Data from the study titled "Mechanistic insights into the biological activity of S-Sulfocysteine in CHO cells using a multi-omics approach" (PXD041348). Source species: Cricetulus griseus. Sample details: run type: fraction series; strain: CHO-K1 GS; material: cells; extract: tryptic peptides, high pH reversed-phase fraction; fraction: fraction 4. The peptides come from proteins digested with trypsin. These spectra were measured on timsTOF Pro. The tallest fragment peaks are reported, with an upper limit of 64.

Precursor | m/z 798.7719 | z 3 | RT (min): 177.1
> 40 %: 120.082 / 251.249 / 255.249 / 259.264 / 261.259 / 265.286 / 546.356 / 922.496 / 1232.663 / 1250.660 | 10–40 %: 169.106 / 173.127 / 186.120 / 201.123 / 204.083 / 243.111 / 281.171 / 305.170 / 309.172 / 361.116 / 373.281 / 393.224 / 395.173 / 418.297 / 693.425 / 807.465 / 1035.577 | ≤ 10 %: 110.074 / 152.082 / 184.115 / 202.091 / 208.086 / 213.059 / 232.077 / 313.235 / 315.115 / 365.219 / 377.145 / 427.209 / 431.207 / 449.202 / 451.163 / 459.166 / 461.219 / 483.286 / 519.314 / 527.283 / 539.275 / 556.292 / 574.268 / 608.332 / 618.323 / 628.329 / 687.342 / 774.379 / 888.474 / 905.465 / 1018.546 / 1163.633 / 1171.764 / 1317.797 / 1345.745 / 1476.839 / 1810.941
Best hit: (+304.21)-IQFNDLQSLLC(+57.02)ATLQNVL
Probability correct: 99%
Intensity explained: 45%
Bond coverage: 9 of 17
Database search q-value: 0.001
Residues the ladder does not order: C11-L18
Interpreted peaks:
mz,ion
922.496,b5
120.082,immonium F
546.356,b2
1250.660,b8
1232.663,b8-H2O
1035.577,b6
693.425,b3
201.123,internal-SL
173.127,internal-SL-CO
418.297,b1
807.465,b4
1345.745,b9-H2O
1018.546,b6-NH3
377.145,internal-FND
1163.633,b7
1476.839,b10
905.465,b5-NH3